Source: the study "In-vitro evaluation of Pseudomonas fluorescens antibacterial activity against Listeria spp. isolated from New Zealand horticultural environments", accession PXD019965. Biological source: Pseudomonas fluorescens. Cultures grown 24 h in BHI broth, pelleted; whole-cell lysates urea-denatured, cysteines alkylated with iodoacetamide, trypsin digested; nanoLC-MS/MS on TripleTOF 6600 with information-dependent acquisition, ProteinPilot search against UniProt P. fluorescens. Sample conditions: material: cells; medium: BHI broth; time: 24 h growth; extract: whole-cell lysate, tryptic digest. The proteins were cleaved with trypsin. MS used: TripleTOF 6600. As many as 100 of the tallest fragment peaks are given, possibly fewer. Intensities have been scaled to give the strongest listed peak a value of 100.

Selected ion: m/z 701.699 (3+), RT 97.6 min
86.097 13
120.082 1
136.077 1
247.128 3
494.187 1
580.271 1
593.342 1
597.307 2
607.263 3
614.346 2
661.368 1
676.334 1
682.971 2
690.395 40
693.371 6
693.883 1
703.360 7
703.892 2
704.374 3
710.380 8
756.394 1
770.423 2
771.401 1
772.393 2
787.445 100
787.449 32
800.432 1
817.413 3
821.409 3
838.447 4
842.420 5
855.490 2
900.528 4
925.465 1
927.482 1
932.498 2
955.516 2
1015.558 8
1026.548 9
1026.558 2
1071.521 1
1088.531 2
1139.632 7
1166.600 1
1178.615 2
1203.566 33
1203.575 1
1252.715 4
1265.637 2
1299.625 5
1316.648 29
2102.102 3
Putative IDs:
1. SANNPLLQSYDLPPFSAIR	secure, 99%
Mods: none
Chemical formula: C95H147N25O29
Monoisotopic mass: 2102.0797 Da
Bonds covered: 9 of 18
Precursor neutral mass: 2102.075 Da
Interpreted peaks: immonium L/I 86.097; immonium F 120.082; immonium Y 136.077; internal QSYD 494.187; b6-NH3 580.271; y5 593.342; b6 597.307; y6 690.395; b7 710.380; y7-NH3 770.423; y7 787.445; b8-NH3 821.409; b8 838.447; y8 900.528; b9 925.465; y9 1015.558; b10-NH3 1071.521; b10 1088.531; y10 1178.615; b11 1203.566; y11 1265.637; b12-NH3 1299.625; b12 1316.648